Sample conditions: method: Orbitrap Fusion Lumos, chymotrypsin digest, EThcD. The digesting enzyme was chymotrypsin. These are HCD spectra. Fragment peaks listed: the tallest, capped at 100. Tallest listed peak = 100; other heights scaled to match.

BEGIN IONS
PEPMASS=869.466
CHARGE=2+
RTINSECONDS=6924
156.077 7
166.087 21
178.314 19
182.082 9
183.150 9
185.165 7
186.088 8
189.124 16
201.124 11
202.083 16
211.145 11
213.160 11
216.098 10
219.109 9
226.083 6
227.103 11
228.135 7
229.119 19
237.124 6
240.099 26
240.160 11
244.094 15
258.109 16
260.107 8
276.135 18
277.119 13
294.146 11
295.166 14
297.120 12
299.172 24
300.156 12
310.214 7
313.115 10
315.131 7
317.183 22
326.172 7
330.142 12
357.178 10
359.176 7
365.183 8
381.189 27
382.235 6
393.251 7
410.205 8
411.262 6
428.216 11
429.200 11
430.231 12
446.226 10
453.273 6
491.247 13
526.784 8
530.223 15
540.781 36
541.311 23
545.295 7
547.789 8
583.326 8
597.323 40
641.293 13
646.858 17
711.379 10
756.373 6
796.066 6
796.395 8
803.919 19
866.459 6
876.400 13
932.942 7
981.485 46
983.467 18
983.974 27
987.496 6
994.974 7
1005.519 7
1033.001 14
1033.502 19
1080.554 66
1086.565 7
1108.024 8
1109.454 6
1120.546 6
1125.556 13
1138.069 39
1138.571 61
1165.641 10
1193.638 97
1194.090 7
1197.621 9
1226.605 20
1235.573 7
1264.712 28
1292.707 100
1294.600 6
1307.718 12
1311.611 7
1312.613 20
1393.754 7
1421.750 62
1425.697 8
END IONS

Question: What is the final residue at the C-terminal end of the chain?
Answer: Leucine or isoleucine, symbol L/I.

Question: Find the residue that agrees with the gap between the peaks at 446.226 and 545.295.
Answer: The difference is 99.069, which corresponds to valine (V), residue mass 99.068.

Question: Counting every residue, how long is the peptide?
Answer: 16 residues long.

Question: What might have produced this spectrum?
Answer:
* VEGVRPPMDVLVEQGL (very strong, 99%)

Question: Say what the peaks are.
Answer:
- b12, 1292.707
- b11, 1193.638
- b10, 1080.554
- b13, 1421.750
- b9, 981.485
- b11^2, 597.323
- b10^2, 540.781
- a12, 1264.712
- int. EQ-18, 240.099
- y3-18, 299.172
- b5, 541.311
- y3, 317.183
- b15^2, 803.919
- b2, 229.119
- b12^2, 646.858
- y2, 189.124
- int. EQ, 258.109
- b9^2, 491.247
- int. EQG-18, 297.120
- y3-17, 300.156
- y4-17, 429.200
- a2, 201.124
- y4-18, 428.216
- int. VL, 213.160
- int. VEQ, 357.178
- b13^2, 711.379
- a11, 1165.641
- y4, 446.226
- y11, 1197.621
- int. QG, 186.088
- int. VL-28, 185.165
- a13, 1393.754
- y5, 545.295
- int. EQG, 315.131
- b8, 866.459

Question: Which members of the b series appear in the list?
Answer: b2, b5, b8, b9, b10, b11, b12, b13 and b15.